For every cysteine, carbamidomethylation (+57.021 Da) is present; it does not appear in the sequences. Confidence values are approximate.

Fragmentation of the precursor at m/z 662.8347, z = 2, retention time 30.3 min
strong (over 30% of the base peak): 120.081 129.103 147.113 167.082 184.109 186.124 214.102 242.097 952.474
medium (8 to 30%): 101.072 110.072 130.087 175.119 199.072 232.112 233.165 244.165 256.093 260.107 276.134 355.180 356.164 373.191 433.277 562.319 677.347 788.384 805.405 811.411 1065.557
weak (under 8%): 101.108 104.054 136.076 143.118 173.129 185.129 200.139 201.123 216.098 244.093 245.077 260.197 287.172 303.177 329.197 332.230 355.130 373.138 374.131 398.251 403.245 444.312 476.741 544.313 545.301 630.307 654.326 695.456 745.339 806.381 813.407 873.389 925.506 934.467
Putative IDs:
- QMLFQDETGKK, probability 0.99
Mods: none
Molecular formula: C57H93N15O19S
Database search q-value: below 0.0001
Neutral mass: 1323.655 Da
Order not fixed by the main ion series: Q1-M2, G9-K10
Fragment ions:
147.113	y1
332.230	y3
433.277	y4
562.319	y5
677.347	y6
805.405	y7
952.474	y8
476.741	y8²⁺
1065.557	y9
260.107	b2
373.191	b3
129.103	y1-H2O
130.087	y1-NH3
544.313	y5-H2O
788.384	y7-NH3
934.467	y8-H2O
242.097	b2-H2O
355.180	b3-H2O
356.164	b3-NH3
630.307	b5-H2O
745.339	b6-H2O
101.072	a1
232.112	a2
186.124	internal GK
216.098	internal QD-CO
244.093	internal QD
245.077	internal DE
276.134	internal FQ
287.172	internal TGK
373.138	internal QDE
101.108	immonium K
104.054	immonium M
120.081	immonium F

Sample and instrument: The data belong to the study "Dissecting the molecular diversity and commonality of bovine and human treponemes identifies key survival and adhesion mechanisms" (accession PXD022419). Experimental condition: material: cell pellet. Cleaved with trypsin. These spectra were measured on Q Exactive.